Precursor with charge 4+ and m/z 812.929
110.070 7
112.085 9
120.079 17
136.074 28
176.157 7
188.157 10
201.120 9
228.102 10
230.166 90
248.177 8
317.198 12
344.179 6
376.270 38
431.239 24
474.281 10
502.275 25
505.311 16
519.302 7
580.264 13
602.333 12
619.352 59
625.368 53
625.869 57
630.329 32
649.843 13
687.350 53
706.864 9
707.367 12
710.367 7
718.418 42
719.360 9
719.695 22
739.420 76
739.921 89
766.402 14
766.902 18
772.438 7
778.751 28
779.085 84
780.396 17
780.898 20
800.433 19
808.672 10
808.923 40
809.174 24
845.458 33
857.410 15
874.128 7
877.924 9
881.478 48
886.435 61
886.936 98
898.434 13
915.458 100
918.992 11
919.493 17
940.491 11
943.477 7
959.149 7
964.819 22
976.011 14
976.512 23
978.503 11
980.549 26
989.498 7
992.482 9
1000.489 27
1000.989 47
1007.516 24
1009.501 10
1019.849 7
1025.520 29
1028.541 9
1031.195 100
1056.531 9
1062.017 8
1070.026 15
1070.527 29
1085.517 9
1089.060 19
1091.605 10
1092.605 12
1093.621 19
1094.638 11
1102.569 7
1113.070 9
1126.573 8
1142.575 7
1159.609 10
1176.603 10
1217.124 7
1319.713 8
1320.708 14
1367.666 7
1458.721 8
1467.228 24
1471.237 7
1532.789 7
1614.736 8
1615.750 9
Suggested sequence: (+229.16)-SNAQGIDLNRNFPDLDRIVYVNEK(+229.16) (confidence 99%)
Modifications: a TMT 6/10/11-plex tag on the N-terminus and a TMT 6/10/11-plex tag on K24; Monoisotopic mass: 3247.7355 Da; Share of listed intensity explained: 68%; Bond coverage: 21 of 23; Protein: Carboxypeptidase E (Cpe, Q00493); Observed mass: 3247.687 Da
Explained peaks: 112.085 [imm R-NH3]; 120.079 [imm F]; 136.074 [imm Y]; 230.166 [whole tag]; 317.198 [b1]; 376.270 [y1]; 431.239 [b2]; 474.281 [a3]; 502.275 [b3]; 505.311 [y2]; 602.333 [a4]; 619.352 [y3]; 625.368 [y8^2+]; 625.869 [y8^2+ isotope]; 630.329 [b4]; 649.843 [b10^2+]; 687.350 [b5]; 706.864 [b11^2+]; 707.367 [b11^2+ isotope]; 710.367 [int. PDLDRI]; 718.418 [y4]; 719.360 [b17^3+]; 719.695 [b17^3+ isotope]; 739.420 [y10^2+]; 739.921 [y10^2+ isotope]; 772.438 [a6]; 778.751 [y17^3+]; 780.396 [b12^2+]; 780.898 [b12^2+ isotope]; 800.433 [b6]; 808.672 [precursor-NH3^4+]; 845.458 [y12^2+]; 877.924 [b14-NH3^2+]; 881.478 [y5]; 886.435 [b14^2+]; 886.936 [b14^2+ isotope]; 898.434 [b7-NH3]; 915.458 [b7]; 918.992 [y13^2+]; 919.493 [y13^2+ isotope]; 976.011 [y14^2+]; 976.512 [y14^2+ isotope]; 980.549 [y6]; 1000.489 [b16^2+]; 1000.989 [b16^2+ isotope]; 1028.541 [b8]; 1070.026 [b17-NH3^2+]; 1070.527 [b17-NH3^2+ isotope]; 1093.621 [y7]; 1102.569 [y16-NH3^2+]; 1126.573 [b18-NH3^2+]; 1142.575 [b9]

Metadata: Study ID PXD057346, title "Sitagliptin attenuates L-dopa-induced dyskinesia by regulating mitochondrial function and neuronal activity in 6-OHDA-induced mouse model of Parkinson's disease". This one is from Mus musculus. Sample conditions: run type: fraction series; material: striatum; mixed conditions: vehicle + L-dopa and sitagliptin + L-dopa; fraction: fraction 07. Proteins were digested with trypsin. Spectra from Orbitrap Exploris 240, fragmentation method HCD.